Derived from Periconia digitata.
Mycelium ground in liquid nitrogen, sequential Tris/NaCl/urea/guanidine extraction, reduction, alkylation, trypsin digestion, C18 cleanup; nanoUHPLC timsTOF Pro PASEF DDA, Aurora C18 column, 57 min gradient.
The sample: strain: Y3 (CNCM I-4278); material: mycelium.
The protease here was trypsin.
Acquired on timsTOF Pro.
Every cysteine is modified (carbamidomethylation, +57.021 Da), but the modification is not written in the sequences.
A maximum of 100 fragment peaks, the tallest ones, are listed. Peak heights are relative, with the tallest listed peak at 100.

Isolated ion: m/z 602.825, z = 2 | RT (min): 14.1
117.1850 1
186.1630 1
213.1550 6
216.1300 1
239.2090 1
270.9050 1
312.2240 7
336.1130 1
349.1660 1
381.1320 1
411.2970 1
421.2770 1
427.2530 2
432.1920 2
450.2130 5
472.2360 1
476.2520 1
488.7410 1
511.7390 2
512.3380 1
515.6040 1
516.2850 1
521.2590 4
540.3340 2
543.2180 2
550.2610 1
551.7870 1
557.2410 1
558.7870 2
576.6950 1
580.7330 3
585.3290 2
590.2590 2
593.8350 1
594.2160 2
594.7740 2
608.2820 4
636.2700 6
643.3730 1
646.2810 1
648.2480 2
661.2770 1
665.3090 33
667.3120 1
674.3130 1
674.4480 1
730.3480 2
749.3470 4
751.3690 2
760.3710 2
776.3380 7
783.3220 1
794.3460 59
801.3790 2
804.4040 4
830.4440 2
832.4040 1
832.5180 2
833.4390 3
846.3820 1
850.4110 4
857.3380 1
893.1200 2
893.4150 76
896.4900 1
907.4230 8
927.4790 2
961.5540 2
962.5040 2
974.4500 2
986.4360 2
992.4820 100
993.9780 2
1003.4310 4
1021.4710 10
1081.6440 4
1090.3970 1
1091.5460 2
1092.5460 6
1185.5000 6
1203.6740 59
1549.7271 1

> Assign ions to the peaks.
b2+ at 213.1550 | y2-H2O+ at 216.1300 | b3+ at 312.2240 | y3+ at 349.1660 | b4+ at 411.2970 | VVVE internal at 427.2530 | y4+ at 450.2130 | a5+ at 512.3380 | y5+ at 521.2590 | b5+ at 540.3340 | y6+ at 608.2820 | y7+ at 665.3090 | y8-H2O+ at 776.3380 | y8+ at 794.3460 | y9+ at 893.4150 | y10+ at 992.4820 | y11+ at 1091.5460

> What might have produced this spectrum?
IVVVEGSATDSK, almost certain, 99%

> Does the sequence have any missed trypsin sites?
It has none.